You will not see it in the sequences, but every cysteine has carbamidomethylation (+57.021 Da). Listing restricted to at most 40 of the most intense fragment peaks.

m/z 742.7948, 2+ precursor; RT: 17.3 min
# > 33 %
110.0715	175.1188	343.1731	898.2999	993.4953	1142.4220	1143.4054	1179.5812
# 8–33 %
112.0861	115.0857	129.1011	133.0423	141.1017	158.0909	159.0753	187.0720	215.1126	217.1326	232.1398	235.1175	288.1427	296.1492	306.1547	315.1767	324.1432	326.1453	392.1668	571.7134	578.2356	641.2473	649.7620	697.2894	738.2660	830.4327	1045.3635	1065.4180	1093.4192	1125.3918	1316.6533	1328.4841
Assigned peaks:
175.12  y1 +R
232.14  y2 +G
392.17  y3 +C
578.24  y5 +GE
738.27  y6 +C
898.30  y7 +C
1045.36  y8 +F
1142.42  y9 +P
571.71  y9++
649.76  y10++ +R
187.07  b2 +GE
343.17  b3 +R
1093.42  b9
158.09  y1-NH3
215.11  y2-NH3
1125.39  y9-NH3
641.25  y10-NH3++
326.15  b3-NH3
159.08  a2
315.18  a3
1065.42  a9
112.09  imm(R-NH3)
133.04  imm(C(cam))
Best match: GERPFCCGECGR, confident, 99%
Modified residues: only the fixed ones
Formula: C57H89N21O20S3
Precursor mass error: -0.3 ppm
Matched intensity: 55%
Backbone bonds with an ion: 9 of 11
Order taken from the database: G1-E2, G8-E9

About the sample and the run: Spectra were acquired by HCD fragmentation. Source: synthetic peptides.